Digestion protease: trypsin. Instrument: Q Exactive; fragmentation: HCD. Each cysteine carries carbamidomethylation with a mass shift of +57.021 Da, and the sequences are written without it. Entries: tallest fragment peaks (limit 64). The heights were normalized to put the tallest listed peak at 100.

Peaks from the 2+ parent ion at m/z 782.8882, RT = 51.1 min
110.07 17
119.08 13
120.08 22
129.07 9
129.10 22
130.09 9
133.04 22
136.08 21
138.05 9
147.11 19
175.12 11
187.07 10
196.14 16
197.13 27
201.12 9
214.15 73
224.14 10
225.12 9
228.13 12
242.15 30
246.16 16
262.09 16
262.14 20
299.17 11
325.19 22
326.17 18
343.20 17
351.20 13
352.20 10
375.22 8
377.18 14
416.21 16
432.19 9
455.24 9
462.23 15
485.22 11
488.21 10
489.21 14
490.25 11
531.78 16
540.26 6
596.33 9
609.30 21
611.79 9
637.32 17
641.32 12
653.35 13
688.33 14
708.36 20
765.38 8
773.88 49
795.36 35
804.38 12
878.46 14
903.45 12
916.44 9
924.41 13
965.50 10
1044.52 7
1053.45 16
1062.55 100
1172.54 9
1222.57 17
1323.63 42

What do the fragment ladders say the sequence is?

Neutral precursor mass: 1563.762 Da, from m/z 782.8882 at charge 2+.

The y series is read from the C-terminus and starts from water plus a proton (19.018):
y1 147.11: +128.09 = K
y2 262.14: +115.03 = D
y3 375.22: +113.08 = L/I
y4 490.25: +115.03 = D
y5 637.32: +147.07 = F
y6 708.36: +71.04 = A
y8 878.46: +170.10 = possibly A + V, or G + L/I (order not shown)
y9 965.50: +87.04 = S
y10 1062.55: +97.05 = P
y11 1222.57: +160.02 = C(+57.02)
y12 1323.63: +101.06 = T
Step from the final y ion to the whole peptide (MH+): 241.14 = possibly L/I + Q (order not shown)

Series: b; read from: N-terminus; start: a proton (1.007):
b2 242.15: +241.14 = possibly L/I + Q (order not shown)
b3 343.20: +101.05 = T

What the steps support is [gap 241.14]TCPS[gap 170.10]AFDLDK; they leave the rest open. I and L are not distinguished.

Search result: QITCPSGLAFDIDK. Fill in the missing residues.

241.14: QI, 241.143 by calculation
170.10: GL, 170.106 by calculation
Its calculated mass is 1563.760 Da, and the precursor gives 1563.762.

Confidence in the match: 99%
Annotation: y10 1062.55, a2 214.15, precursor-H2O++ 773.88, y12 1323.63, b2 242.15, y1-H2O 129.10, b3-H2O 325.19, F immonium 120.08, C(cam) immonium 133.04, y6 708.36, y2 262.14, y1 147.11, b3-NH3 326.17, b3 343.20, y5 637.32, y11 1222.57, internal TC 262.09, y10++ 531.78, y8 878.46, y4 490.25, b4-H2O 485.22, y9 965.50, b2-H2O 224.14, b2-NH3 225.12, y11++ 611.79, b11-H2O 1172.54, y1-NH3 130.09, y3 375.22